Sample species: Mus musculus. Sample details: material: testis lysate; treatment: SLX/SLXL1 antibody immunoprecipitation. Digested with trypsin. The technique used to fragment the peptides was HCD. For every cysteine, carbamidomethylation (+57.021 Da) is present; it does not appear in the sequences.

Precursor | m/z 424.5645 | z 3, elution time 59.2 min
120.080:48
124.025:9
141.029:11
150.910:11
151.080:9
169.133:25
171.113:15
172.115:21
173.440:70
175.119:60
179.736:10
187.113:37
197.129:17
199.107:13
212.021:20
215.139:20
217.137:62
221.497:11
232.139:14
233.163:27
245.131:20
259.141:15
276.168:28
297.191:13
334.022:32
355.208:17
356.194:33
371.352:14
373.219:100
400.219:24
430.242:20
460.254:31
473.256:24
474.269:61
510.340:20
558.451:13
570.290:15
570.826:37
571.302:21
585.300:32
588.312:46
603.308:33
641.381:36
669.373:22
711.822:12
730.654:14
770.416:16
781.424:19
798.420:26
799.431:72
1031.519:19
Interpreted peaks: 175.119 y1, 276.168 y2, 373.219 y3, 187.113 y3++, 474.269 y4, 798.420 b8, 259.141 y2-NH3, 355.208 y3-H2O, 356.194 y3-NH3
Suggested sequence: NGPGM[Oxidation]LVLTPTR - highly likely
PTMs: oxidation on M5; Chemical formula: C54H94N16O17S; Mass error: +1.0 ppm; Matched intensity: 27%; Protein match: RNA helicase (Ddx43, D3Z6P9); Position in protein: 313-324; Species: Mus musculus; Precursor neutral mass: 1270.672 Da; Stretches of unproven order: N1-L8